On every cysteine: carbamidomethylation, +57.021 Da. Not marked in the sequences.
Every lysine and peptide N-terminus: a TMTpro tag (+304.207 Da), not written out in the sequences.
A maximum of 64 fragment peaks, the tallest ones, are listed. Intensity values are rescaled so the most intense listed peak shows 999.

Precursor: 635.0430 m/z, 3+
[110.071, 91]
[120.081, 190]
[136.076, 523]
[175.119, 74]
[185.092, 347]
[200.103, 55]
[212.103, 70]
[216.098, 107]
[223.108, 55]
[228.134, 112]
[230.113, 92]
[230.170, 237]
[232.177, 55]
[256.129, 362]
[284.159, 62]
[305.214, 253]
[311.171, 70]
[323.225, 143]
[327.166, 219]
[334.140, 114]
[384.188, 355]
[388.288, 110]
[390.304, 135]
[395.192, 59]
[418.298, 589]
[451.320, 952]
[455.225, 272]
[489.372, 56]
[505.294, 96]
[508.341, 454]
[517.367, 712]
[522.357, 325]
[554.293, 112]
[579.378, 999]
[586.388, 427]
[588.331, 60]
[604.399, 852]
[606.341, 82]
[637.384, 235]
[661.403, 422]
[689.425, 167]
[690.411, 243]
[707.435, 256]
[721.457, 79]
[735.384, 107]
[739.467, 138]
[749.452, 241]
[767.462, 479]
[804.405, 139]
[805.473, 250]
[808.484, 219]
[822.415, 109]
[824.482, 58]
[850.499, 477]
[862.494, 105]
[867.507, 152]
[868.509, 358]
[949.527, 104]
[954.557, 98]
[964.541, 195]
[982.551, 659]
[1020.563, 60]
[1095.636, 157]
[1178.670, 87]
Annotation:
* 451.320 = y1 +K
* 522.357 = y2 +A
* 579.378 = y3 +G
* 707.435 = y4 +Q
* 808.484 = y5 +T
* 418.298 = b1 +L
* 517.367 = b2 +V
* 604.399 = b3 +S
* 767.462 = b4 +Y
* 868.509 = b5 +T
* 982.551 = b6 +N
* 1095.636 = b7 +L
* 689.425 = y4-H2O
* 690.411 = y4-NH3
* 586.388 = b3-H2O
* 749.452 = b4-H2O
* 850.499 = b5-H2O
* 964.541 = b6-H2O
* 1178.670 = b8-H2O
* 390.304 = a1
* 489.372 = a2
* 739.467 = a4
* 954.557 = a6
* 212.103 = int(TQ-H2O)
* 216.098 = int(TN)
* 228.134 = int(NL)
* 230.113 = int(TQ)
* 136.076 = Imm-Y
* 305.214 = cleaved tag
Hits:
1) LVSYTNLTQGAK [0.99]
PTMs: only the fixed ones
Elemental formula: C73[13C]14H145N17[15N]4O25
Mass error: +0.0 ppm
Share of listed intensity explained: 64%
Backbone bonds with an ion: 11 of 11
From protein: Solute carrier family 12 member 4 (Slc12a4, Q9JIS8)
Residues: 86-97
Protein's organism: Mus musculus
Order not shown by the fragments: none

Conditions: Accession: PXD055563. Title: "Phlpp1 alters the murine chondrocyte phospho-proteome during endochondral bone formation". The sample analysed here came from Mus musculus. Sample conditions: material: chondrocytes; extract: total protein (unenriched); fraction: 07. The protease used was trypsin. The mass spectrometer used for acquisition was Orbitrap Fusion Lumos.